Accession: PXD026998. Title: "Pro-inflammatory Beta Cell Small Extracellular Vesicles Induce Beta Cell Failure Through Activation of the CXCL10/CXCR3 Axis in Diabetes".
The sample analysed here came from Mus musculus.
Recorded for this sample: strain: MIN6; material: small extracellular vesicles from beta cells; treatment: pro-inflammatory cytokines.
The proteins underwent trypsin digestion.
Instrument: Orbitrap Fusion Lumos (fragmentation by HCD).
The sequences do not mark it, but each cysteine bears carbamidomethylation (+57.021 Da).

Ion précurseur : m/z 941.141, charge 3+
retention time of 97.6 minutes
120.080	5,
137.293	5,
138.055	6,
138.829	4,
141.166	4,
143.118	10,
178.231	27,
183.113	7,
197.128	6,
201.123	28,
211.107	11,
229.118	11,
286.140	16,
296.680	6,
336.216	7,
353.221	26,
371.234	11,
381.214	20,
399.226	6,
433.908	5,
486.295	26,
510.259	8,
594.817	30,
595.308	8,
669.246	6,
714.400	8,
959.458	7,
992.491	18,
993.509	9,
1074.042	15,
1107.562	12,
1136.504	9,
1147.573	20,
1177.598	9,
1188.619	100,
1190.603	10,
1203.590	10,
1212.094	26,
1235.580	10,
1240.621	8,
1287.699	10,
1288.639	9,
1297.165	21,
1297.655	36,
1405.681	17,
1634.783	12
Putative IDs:
* EVGIEFMDLYSHLVPVYDVEPLEK - highly likely
Mods: none | Molecular formula: C131H197N27O40S | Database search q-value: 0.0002 | Protein match: Pre-mRNA-processing-splicing factor 8 (Prpf8, Q99PV0) | Residues: 893-916 | Precursor neutral mass: 2820.401 Da | Order not shown by the fragments: E1-V2, M7-L13, P15-V16, Y17-D18, V19-E20, P21-K24
Annotated peaks:
120.080	5 "Imm-F",
137.293	5 "?",
138.055	6 "?",
138.829	4 "?",
141.166	4 "?",
143.118	10 "?",
178.231	27 "?",
183.113	7 "?",
197.128	6 "VP internal",
201.123	28 "a2",
211.107	11 "b2-H2O",
229.118	11 "b2",
286.140	16 "b3",
296.680	6 "?",
336.216	7 "?",
353.221	26 "?",
371.234	11 "y3-H2O",
381.214	20 "b4-H2O",
399.226	6 "b4",
433.908	5 "?",
486.295	26 "y4",
510.259	8 "b5-H2O",
594.817	30 "y10 2+",
595.308	8 "?",
669.246	6 "?",
714.400	8 "y6",
959.458	7 "?",
992.491	18 "y8",
993.509	9 "?",
1074.042	15 "y18 2+",
1107.562	12 "?",
1136.504	9 "?",
1147.573	20 "y19 2+",
1177.598	9 "?",
1188.619	100 "y10",
1190.603	10 "?",
1203.590	10 "y20-NH3 2+",
1212.094	26 "y20 2+",
1235.580	10 "?",
1240.621	8 "?",
1287.699	10 "y11",
1288.639	9 "y22-NH3 2+",
1297.165	21 "y22 2+",
1297.655	36 "?",
1405.681	17 "?",
1634.783	12 "?"